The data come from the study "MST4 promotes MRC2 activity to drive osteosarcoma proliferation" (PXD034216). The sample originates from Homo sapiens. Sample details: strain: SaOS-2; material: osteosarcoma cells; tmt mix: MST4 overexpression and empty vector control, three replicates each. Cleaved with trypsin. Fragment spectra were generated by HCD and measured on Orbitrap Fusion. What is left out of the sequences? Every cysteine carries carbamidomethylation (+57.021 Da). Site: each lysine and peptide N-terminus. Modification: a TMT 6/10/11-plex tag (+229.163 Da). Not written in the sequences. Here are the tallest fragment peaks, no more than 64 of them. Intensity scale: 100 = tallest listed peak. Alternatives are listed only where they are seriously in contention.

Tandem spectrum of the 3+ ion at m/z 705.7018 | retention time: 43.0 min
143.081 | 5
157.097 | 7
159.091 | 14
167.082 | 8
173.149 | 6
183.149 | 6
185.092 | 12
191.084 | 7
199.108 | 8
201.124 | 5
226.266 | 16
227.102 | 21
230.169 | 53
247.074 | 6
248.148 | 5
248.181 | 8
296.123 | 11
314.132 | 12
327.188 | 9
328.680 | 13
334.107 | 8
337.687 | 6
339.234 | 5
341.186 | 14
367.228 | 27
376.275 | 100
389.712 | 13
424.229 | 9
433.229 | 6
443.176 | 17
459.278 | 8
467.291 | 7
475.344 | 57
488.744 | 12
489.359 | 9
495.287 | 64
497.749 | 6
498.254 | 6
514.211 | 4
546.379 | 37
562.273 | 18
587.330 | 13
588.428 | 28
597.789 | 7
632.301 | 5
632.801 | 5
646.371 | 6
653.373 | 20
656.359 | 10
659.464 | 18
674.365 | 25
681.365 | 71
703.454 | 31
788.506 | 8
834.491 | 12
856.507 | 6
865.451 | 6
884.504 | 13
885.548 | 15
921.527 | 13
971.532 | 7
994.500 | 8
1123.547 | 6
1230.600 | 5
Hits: {"HQWPSEEASMDLVK": "99%"}
Modified residues: only the fixed ones
Molecular formula: C88[13C]8H149N21[15N]2O28S
Monoisotopic mass: 2114.0872 Da
Precursor mass error: -1.7 ppm
Share of listed intensity explained: 70%
Bonds covered: 13 of 13
From protein: Actin filament-associated protein 1 (AFAP1, Q8N556)
Organism: Homo sapiens
Order not fixed by the main ion series: none
Marked peaks: 376.275 [y1] | 475.344 [y2] | 588.428 [y3] | 703.454 [y4] | 834.491 [y5] | 921.527 [y6] | 367.228 [b1] | 495.287 [b2] | 248.148 [b2^2] | 681.365 [b3] | 341.186 [b3^2] | 389.712 [b4^2] | 865.451 [b5] | 433.229 [b5^2] | 994.500 [b6] | 497.749 [b6^2] | 562.273 [b7^2] | 597.789 [b8^2] | 488.744 [b6-18^2] | 632.301 [b9-18^2] | 339.234 [a1] | 467.291 [a2] | 653.373 [a3] | 157.097 [internal-PS-28] | 167.082 [internal-PS-18] | 185.092 [internal-PS] | 247.074 [internal-MD] | 296.123 [internal-PSE-18] | 314.132 [internal-PSE] | 334.107 [internal-SMD] | 443.176 [internal-PSEE] | 514.211 [internal-PSEEA] | 159.091 [Imm-W] | 230.169 [tag ion] | 498.254 [b6^2 iso1] | 632.801 [b9-18^2 iso1]